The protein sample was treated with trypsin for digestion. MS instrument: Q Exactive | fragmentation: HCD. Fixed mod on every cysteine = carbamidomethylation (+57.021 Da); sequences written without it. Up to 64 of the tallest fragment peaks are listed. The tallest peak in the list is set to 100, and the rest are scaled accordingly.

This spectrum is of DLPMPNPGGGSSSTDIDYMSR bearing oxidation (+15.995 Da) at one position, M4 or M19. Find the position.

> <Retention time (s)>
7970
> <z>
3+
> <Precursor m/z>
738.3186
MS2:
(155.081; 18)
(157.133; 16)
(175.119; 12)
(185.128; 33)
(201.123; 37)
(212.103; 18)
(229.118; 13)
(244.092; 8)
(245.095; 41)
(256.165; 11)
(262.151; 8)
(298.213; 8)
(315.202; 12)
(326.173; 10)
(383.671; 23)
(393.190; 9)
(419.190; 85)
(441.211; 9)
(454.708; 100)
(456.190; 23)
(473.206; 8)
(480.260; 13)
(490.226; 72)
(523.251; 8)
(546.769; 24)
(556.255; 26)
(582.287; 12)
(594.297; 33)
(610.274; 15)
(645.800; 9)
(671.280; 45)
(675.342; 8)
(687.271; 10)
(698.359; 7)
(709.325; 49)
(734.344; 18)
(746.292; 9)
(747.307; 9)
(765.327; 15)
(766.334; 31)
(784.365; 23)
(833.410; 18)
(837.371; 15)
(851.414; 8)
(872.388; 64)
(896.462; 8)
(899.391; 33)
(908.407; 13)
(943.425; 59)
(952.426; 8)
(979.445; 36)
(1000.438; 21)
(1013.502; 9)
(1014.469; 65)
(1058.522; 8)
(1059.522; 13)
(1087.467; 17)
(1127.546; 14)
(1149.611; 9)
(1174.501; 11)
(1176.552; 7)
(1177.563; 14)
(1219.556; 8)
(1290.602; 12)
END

Putting the modification on M4 matches y4 at 556.255, y5 at 671.280 and y7 at 899.391; putting it on M19 does not. Localized to M4: DLPM(+15.99)PNPGGGSSSTDIDYMSR.

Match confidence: secure, 99%
Interpreted peaks:
  175.119 y1
  201.123 a2
  212.103 PGG internal
  229.118 b2
  262.151 y2
  326.173 b3
  393.190 y3
  456.190 PM(+15.99)PN internal
  473.206 b4
  556.255 y4
  671.280 y5
  765.327 y15++
  784.365 y6
  899.391 y7
  952.426 b10
  1000.438 y8
  1087.467 y9
  1174.501 y10